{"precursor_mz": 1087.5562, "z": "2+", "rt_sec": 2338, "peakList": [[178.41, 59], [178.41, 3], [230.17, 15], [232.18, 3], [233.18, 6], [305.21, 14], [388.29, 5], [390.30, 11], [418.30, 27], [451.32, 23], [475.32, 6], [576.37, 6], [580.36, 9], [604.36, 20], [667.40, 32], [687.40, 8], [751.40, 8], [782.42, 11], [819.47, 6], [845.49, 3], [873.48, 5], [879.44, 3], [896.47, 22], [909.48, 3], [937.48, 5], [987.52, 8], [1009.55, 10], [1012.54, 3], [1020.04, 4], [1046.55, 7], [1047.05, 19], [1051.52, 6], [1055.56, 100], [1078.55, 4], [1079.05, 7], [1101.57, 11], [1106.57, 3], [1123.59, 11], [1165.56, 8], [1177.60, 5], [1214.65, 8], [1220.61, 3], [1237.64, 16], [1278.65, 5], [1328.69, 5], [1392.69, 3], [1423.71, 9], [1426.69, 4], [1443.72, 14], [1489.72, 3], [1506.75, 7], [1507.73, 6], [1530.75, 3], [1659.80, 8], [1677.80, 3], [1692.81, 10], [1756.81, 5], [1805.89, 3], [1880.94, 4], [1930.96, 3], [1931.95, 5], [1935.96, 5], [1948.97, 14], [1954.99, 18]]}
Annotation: 451.32 = y1, 580.36 = y2, 667.40 = y3, 782.42 = y4, 896.47 = y5, 1009.55 = y6, 1123.59 = y7, 1237.64 = y8, 1423.71 = y9, 1756.81 = y12, 418.30 = b1, 475.32 = b2, 604.36 = b3, 751.40 = b4, 937.48 = b5, 1051.52 = b6, 1165.56 = b7, 1278.65 = b8, 1392.69 = b9, 1507.73 = b10, 879.44 = y5-NH3, 1106.57 = y7-NH3, 1220.61 = y8-NH3, 1506.75 = y10-CH4SO, 1692.81 = y12-CH4SO, 687.40 = b4-CH4SO, 873.48 = b5-CH4SO, 987.52 = b6-CH4SO, 1101.57 = b7-CH4SO, 1214.65 = b8-CH4SO, 1328.69 = b9-CH4SO, 1443.72 = b10-CH4SO, 1489.72 = b10-H2O, 1530.75 = b11-CH4SO, 1659.80 = b12-CH4SO, 390.30 = a1, 576.37 = a3, 909.48 = a5, 1055.56 = precursor-CH4SO++, 1078.55 = precursor-H2O++, 1079.05 = precursor-NH3++, 305.21 = cleaved tag
Top hit: (tmtpro)-LGEM(ox)WNNLNDSEK(tmtpro) (99%)
PTMs: a TMTpro tag on the N-terminus, oxidation on M4 and a TMTpro tag on K13; Elemental formula: C81[13C]14H150N20[15N]4O31S; Error: +0.4 ppm; Cleavages seen: 12 of 12; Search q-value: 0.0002; Source protein: High mobility group protein B3 (HMGB3, O15347); Protein positions: 127-139; Taxon: Homo sapiens

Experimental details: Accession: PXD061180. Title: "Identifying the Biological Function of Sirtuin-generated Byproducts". The sample comes from Homo sapiens. HCT116 NP-40 lysates treated 30 min with 1 mM metabolite or water, heated 48-58 °C, soluble fraction pooled, SP3 trypsin/LysC digestion, TMTpro labelling, basic RP fractionation (12 fractions), nanoLC-MS/MS on Orbitrap Fusion Lumos, HCD MS2. The sample: strain: HCT116; material: cell lysate; extract: soluble fraction after 48-58 °C heat gradient; multiplexed treatments: water control, O-acetyl-ADP-ribose, ADP-ribose, nicotinamide, NAD, AMP (1 mM each). Proteolysis: trypsin. Instrument: Orbitrap Fusion Lumos (fragmentation by HCD).